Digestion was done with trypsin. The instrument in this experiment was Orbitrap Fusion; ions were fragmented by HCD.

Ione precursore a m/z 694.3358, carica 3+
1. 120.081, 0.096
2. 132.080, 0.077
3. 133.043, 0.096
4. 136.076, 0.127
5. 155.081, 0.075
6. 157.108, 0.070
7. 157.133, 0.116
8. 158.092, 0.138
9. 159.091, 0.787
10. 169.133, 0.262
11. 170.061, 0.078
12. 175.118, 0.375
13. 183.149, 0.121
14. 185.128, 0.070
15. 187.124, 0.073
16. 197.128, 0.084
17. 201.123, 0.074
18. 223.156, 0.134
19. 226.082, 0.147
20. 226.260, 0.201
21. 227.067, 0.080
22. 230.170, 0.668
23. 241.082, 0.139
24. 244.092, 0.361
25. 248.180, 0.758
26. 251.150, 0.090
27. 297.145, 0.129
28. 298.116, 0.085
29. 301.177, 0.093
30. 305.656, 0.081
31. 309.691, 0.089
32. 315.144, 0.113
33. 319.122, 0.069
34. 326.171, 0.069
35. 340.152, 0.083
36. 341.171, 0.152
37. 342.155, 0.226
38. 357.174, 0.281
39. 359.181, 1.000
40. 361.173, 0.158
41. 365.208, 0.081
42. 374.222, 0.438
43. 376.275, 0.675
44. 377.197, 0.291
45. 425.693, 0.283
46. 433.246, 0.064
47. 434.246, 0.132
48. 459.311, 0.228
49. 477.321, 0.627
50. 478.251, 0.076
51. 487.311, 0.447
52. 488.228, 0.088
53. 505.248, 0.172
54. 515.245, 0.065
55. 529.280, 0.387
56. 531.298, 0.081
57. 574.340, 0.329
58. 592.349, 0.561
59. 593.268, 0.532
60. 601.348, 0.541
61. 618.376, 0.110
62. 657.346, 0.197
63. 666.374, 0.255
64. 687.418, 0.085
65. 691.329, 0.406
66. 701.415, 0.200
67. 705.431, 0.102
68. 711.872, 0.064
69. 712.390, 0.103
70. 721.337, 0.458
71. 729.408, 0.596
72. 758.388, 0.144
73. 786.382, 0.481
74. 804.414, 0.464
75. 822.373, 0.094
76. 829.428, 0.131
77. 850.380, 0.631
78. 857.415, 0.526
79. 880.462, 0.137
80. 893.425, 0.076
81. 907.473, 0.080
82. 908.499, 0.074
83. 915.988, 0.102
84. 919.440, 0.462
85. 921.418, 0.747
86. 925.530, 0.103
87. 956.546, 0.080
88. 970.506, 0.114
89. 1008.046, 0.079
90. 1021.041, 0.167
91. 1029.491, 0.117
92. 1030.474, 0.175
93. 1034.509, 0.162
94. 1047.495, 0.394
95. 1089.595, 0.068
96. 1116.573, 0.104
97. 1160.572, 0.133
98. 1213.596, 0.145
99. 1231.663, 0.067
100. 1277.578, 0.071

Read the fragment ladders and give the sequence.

Precursor record: m/z 694.3358 | charge 3+ | neutral mass 2079.986 Da.

Beginning at water plus a proton (19.018), read the y ions from the C-terminus:
y1 175.118: +156.100 = R
y? 377.197: +202.079 = perhaps A + M, or T + T (order unknown)
y? 505.248: +128.051 = Q
y? 691.329: +186.081 = W
y? 804.414: +113.085 = L/I
y? 919.440: +115.026 = D
y? 1047.495: +128.055 = Q
y? 1160.572: +113.077 = L/I
Step from the last y ion to MH+: 920.42 = an unresolved gap

From a start of one proton (1.007), the b ions read from the N-terminal end:
b2 478.251: +477.244 = perhaps M(+15.99) + T, after taking off the terminal +229.16 (order unknown)
b4 721.337: +243.086 = perhaps D + Q, or E + N, or G + W (order unknown)
b5 850.380: +129.043 = E
b6 921.418: +71.038 = A
b7 1034.509: +113.091 = L/I
b9 1277.578: +243.069 = perhaps D + Q, or E + N (order unknown)

Combined: [gap 477.244][gap 243.086]EALQDLWQ[gap 202.079]R. These steps give only the mass of each gap. L is written for L/I.

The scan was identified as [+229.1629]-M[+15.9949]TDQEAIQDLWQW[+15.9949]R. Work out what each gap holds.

Gap 477.244 -> [+229.1629]-M[+15.9949]T (477.246)
Gap 243.086 -> DQ (243.086)
Gap 202.079 -> W[+15.9949] (202.074)
Calculated mass 2079.989 Da; observed 2079.986 Da.

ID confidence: 90%
Explained peaks:
y1-H2O	157.108
y1-NH3	158.092
W immonium	159.091
y1	175.118
whole tag	230.170
internal IQD	357.174
y2-H2O	359.181
y2	377.197
b2	478.251
y3-NH3	488.228
y3	505.248
y7-H2O++	515.245
b3-CH4SO	529.280
y4	691.329
b4	721.337
b5-CH4SO	786.382
y5	804.414
b5	850.380
b6-CH4SO	857.415
a6	893.425
y6	919.440
b6	921.418
b7-CH4SO	970.506
y7-H2O	1029.491
y7-NH3	1030.474
b7	1034.509
y7	1047.495
y8	1160.572
y9-H2O	1213.596
b9	1277.578